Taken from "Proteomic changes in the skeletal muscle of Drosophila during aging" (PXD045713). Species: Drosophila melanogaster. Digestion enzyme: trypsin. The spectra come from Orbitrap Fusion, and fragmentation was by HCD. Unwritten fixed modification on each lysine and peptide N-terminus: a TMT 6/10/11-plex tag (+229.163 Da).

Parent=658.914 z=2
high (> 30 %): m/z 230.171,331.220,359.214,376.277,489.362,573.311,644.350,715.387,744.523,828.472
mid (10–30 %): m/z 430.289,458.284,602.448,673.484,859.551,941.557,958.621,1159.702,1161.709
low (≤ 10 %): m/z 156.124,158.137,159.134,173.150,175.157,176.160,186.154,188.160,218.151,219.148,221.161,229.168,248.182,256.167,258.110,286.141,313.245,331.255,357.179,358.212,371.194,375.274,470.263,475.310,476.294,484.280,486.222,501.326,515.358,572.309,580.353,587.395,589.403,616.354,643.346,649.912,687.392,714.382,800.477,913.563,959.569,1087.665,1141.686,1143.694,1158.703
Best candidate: EVDAALLK (prob. 99%)
Bond coverage: 7 of 7 | Neutral mass: 1315.813 Da | Order not shown by the fragments: none
Ion assignments: intact tag (230.171), b3 (573.311), b1 (359.214), y1 (376.277), b5 (715.387), y2 (489.362), y5 (744.523), b4 (644.350), a1 (331.220), b6 (828.472), y3 (602.448), b2 (458.284), y4 (673.484), y6 (859.551), a2 (430.289), b7 (941.557), y7 (958.621), prec-H2O++ (649.912), a5 (687.392), internal DAAL (371.194), internal DAA (258.110), a6 (800.477), a4 (616.354), internal VDAA (357.179), internal VDA (286.141), internal AAL (256.167), a7 (913.563)